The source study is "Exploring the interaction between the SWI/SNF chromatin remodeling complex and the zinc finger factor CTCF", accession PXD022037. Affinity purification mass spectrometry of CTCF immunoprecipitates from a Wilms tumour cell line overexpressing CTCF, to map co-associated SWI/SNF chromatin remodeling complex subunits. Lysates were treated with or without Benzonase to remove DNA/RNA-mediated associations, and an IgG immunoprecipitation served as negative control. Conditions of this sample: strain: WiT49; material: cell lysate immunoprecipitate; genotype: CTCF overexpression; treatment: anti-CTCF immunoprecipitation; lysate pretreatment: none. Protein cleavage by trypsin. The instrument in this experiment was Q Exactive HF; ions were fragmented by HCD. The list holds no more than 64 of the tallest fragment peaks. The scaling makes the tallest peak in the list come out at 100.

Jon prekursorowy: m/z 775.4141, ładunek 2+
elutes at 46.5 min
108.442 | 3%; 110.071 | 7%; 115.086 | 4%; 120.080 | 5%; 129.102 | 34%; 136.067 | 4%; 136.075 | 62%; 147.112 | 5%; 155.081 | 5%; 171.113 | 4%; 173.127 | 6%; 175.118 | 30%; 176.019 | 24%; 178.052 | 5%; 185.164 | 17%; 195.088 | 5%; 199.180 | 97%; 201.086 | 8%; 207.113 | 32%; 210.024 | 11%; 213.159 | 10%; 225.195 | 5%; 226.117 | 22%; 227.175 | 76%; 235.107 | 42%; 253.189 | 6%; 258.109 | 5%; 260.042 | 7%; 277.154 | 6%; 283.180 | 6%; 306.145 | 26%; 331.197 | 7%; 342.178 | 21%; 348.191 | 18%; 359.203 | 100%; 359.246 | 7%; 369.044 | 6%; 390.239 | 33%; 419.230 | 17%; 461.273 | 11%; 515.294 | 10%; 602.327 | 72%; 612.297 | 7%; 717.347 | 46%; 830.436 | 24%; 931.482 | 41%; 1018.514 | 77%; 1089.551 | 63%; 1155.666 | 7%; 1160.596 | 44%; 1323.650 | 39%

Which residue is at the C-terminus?
It is arginine (R).

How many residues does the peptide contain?
Peptide length = 15 residues.

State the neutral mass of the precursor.
The value is 1548.814 Da, the product of (m/z − 1.00728) and 2.

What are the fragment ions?
- 359.20: y3
- 199.18: a2
- 1018.51: y10
- 227.18: b2
- 602.33: y6
- 1089.55: y11
- 136.08: immonium Y
- 1160.60: y12
- 235.11: internal YA
- 931.48: y9
- 1323.65: y13
- 390.24: b3
- 207.11: internal YA-CO
- 175.12: y1
- 306.15: internal YAA
- 342.18: y3-NH3
- 348.19: internal IYA
- 419.23: internal IYAA
- 461.27: b4
- 515.29: y5
- 277.15: internal IY

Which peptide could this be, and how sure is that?
LIYAASSLQ[Deamidated]SGVPSR
Estimated probability: 95%

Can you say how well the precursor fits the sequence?
Calculation gives m/z 775.4147, hence an error of -0.7 ppm.

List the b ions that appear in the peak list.
b2, b3 and b4.